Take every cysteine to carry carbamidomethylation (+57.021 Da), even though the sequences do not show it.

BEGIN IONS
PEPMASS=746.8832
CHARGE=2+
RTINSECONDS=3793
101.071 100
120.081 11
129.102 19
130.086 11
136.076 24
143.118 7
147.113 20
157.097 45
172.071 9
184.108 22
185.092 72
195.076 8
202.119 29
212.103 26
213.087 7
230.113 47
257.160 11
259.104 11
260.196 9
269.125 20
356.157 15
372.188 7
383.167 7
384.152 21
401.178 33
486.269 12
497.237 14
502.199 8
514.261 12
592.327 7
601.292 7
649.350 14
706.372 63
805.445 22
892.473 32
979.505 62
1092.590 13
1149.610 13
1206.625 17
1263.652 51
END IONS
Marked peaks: no ion series assigned
Likeliest peptide: not identified
Observed mass: 1491.752 Da

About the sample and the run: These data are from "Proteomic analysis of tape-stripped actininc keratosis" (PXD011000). Derived from Homo sapiens. Sample conditions: material: skin stratum corneum (tape strip); clinical group: actinic keratosis lesion. Enzyme used for proteolysis: trypsin. Recorded with HCD fragmentation (instrument: Q Exactive).